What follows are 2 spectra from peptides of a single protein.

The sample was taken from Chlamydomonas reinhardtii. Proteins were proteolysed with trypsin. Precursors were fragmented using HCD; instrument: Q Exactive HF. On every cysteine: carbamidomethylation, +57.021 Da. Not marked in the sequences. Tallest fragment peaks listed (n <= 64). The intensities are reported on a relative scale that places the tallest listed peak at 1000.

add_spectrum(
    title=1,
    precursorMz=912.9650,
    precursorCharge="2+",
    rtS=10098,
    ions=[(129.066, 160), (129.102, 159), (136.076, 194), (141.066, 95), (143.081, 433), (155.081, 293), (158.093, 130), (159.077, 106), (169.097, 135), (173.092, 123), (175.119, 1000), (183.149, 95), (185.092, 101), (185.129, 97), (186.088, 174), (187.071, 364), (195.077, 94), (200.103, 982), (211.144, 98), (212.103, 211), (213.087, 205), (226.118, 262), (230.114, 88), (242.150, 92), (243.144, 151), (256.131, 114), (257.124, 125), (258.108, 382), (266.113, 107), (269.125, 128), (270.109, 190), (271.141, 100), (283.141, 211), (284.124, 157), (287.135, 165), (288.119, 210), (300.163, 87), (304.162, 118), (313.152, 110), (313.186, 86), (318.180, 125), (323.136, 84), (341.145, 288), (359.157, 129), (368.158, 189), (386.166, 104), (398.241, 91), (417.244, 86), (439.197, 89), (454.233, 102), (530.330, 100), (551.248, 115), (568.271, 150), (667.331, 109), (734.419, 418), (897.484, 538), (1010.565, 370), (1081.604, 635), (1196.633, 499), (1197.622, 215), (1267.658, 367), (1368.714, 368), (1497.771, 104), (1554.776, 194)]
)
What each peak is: y1 = 175.119, y2 = 304.162, y3 = 417.244, y4 = 530.330, y6 = 734.419, y7 = 897.484, y8 = 1010.565, y9 = 1081.604, y10 = 1196.633, y11 = 1267.658, y12 = 1368.714, y13 = 1497.771, y14 = 1554.776, b2 = 143.081, b3 = 200.103, b4 = 271.141, y1-NH3 = 158.093, y2-NH3 = 287.135, b6-H2O = 439.197, a4 = 243.144, int. AG = 129.066, int. TA-H2O = 155.081, int. GE-CO = 159.077, int. TA = 173.092, int. AL = 185.129, int. GAG = 186.088, int. GE = 187.071, int. AGAG = 257.124, int. AGE = 258.108, int. GET-H2O = 270.109, int. GET = 288.119, int. GFL = 318.180, int. AGET = 359.157, int. YGF = 368.158, imm. Y = 136.076
Likeliest peptide: AAGAGETADALYGFLLER (almost certain)

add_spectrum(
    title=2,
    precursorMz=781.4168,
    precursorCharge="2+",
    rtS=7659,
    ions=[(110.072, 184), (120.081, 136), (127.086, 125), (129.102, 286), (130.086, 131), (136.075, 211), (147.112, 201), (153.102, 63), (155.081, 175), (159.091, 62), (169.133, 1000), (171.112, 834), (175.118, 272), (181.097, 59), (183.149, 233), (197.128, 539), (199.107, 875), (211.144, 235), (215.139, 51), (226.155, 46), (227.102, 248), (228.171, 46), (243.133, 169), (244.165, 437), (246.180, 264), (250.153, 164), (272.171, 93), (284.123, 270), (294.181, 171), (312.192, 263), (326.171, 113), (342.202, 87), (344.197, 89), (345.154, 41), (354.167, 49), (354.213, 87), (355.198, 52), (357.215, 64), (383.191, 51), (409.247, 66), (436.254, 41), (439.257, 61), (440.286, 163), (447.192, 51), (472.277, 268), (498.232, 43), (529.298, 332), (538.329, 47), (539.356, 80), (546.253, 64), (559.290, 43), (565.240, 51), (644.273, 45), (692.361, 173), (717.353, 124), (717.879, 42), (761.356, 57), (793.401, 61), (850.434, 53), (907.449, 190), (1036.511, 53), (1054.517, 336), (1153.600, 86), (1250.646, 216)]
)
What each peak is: y1 = 147.112, y2 = 246.180, y4 = 472.277, y5 = 529.298, y6 = 692.361, y7 = 793.401, y8 = 850.434, y9 = 907.449, y10 = 1054.517, y11 = 1153.600, y12 = 1250.646, b2 = 199.107, b3 = 312.192, b4 = 409.247, y1-H2O = 129.102, y1-NH3 = 130.086, y2-H2O = 228.171, y3-H2O = 357.215, y10-H2O = 1036.511, b2-H2O = 181.097, b3-H2O = 294.181, a2 = 171.112, int. GP-CO = 127.086, int. GP = 155.081, int. PV-CO = 169.133, int. PL-CO = 183.149, int. PV = 197.128, int. PL = 211.144, int. PE = 227.102, int. GPE = 284.123, int. PEV = 326.171, int. PVF = 344.197, int. GPEV = 383.191, int. PVFGGT = 559.290, imm. F = 120.081, imm. Y = 136.075
Likeliest peptide: TPLPVFGGTYGPEVK (almost certain)

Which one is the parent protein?
Dynein-1-beta heavy chain, flagellar inner arm I1 complex (DHC10, Q9MBF8).